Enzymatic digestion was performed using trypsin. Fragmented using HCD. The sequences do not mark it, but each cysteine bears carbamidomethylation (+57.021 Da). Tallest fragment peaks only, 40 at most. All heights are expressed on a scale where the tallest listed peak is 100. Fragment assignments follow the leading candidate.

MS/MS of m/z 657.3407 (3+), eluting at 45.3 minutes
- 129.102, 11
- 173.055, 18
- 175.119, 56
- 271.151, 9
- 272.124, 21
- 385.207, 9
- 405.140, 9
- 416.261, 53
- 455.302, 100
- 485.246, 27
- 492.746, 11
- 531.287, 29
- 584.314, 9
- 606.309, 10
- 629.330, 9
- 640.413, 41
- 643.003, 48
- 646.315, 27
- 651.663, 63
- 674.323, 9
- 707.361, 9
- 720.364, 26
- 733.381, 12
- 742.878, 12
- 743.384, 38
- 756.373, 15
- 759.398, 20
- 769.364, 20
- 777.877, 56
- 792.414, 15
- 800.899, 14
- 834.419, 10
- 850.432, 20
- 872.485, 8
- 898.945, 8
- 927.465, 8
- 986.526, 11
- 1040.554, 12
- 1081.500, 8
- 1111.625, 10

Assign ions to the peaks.
175.119 y1 +R, 416.261 y3 +LQ, 531.287 y4 +D, 646.315 y5 +D, 759.398 y6 +L, 872.485 y7 +L, 986.526 y8 +N, 629.330 y10²⁺ +RD, 743.384 y12²⁺ +VE, 800.899 y13²⁺ +D, 850.432 y14²⁺ +V, 271.151 b2 +[+43.0058]-AR, 485.246 b4 +VD, 584.314 b5 +V, 492.746 b8²⁺ +ERD, 606.309 b10²⁺ +NL, 720.364 b12²⁺ +LD, 777.877 b13²⁺ +D, 834.419 b14²⁺ +L, 1081.500 b9-NH3, 769.364 b13-NH3²⁺, 651.663 parent-NH3³⁺

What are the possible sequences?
{"[+43.0058]-ARVDVERDNLLDDLQR": "99%"}

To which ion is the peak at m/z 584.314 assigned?
m/z 584.314: b5, the first 5 residues (ARVDV), charge 1+.

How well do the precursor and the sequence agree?
Theoretical m/z = 657.3398, thus error = +1.3 ppm.

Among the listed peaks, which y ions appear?
y1, y3, y4, y5, y6, y7, y8, y10, y12, y13 and y14.

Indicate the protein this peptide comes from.
Desmin (DES, P17661), residues 174 to 189.